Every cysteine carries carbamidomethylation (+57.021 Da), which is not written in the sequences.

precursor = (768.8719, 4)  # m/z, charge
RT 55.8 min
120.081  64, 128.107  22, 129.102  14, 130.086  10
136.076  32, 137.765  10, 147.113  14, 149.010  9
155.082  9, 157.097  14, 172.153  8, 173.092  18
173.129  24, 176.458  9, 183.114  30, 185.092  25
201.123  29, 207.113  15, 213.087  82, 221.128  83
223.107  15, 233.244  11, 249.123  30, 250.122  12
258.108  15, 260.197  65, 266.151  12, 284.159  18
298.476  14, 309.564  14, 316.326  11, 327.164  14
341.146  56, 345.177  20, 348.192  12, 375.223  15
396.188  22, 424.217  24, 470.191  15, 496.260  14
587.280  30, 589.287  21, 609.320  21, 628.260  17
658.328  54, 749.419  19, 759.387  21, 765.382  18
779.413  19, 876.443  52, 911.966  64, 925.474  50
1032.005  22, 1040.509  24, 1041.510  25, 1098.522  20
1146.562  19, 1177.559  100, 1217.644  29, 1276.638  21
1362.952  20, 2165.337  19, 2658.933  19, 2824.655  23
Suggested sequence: VTTAASYSPDQEASFLQVHDFFQQDLK, 90%
PTMs: none
Matched intensity: 61%
Bond coverage: 12 of 26
Protein's organism: Homo sapiens
Measured neutral mass: 3071.458 Da
Residues the ladder does not order: V1-T2, T3-S8, P9-E12, S14-F15, L16-Q17, F21-Q24
Peak labels: y9 at 1177.559; PD internal at 213.087; y2 at 260.197; imm F at 120.081; y15^2+ at 911.966; PDQ internal at 341.146; y14^2+ at 876.443; y7 at 925.474; imm Y at 136.076; b2-H2O at 183.114; b2 at 201.123; SP internal at 185.092; y8 iso1 at 1041.510; a2 at 173.129; y8 at 1040.509; y17-NH3^2+ at 1032.005; y9^2+ at 589.287; y12^2+ at 759.387; y10 at 1276.638; TTAA internal at 345.177; y19^2+ at 1146.562; b3-H2O at 284.159; TA internal at 173.092; PDQEAS internal at 628.260; QE internal at 258.108; y3 at 375.223; PDQE internal at 470.191; SP-CO internal at 157.097; y1 at 147.113; y1-H2O at 129.102; SFL internal at 348.192; y1-NH3 at 130.086; TA-H2O internal at 155.082

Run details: Taxon: Homo sapiens. The peptides come from proteins digested with trypsin. The data were collected using HCD fragmentation.